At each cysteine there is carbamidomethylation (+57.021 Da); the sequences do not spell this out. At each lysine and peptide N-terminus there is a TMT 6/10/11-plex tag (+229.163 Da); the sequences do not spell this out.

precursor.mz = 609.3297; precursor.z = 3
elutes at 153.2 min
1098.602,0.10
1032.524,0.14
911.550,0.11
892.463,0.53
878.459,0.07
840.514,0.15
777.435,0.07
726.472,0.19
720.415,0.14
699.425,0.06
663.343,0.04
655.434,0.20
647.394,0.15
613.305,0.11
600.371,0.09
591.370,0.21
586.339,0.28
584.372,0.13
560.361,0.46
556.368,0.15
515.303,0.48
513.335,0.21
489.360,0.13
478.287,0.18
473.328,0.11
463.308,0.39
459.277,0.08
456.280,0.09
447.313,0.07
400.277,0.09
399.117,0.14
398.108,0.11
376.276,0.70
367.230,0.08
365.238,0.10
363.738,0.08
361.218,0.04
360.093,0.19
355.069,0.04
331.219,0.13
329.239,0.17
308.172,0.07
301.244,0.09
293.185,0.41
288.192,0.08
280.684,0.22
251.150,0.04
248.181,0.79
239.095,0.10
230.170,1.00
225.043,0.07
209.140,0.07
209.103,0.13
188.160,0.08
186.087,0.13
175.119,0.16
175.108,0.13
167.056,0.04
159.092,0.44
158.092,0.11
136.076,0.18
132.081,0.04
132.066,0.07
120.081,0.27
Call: TFLEGDWTSPSK
Probability: 0.99
Formula: C78[13C]8H130N16[15N]2O25 | Theoretical neutral mass: 1824.9664 Da | Error: +0.5 ppm | Explained intensity: 43% | Protein: Putative RNA-binding protein 15B (RBM15B, Q8NDT2) | Location: 544-555 | Precursor neutral mass: 1824.967 Da | Order not fixed by the main ion series: W7-T8
Interpreted peaks: {"230.170": "whole tag", "376.276": "y1", "892.463": "b6", "560.361": "y3", "159.092": "imm(W)", "463.308": "y2", "120.081": "imm(F)", "280.684": "y3 2+", "591.370": "b3", "478.287": "b2", "647.394": "y4", "1032.524": "y7-NH3", "720.415": "b4", "331.219": "b1", "777.435": "b5"}

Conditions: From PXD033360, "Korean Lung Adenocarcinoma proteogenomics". The sample analysed here came from Homo sapiens. Sample details: material: lung tissue; clinical group: never-smoker lung adenocarcinoma without EGFR or ALK alteration; extract: tryptic peptides, high-pH reversed-phase fraction, global proteome; fraction: 5. The sample was digested using trypsin. Instrument: Q Exactive (fragmentation by HCD).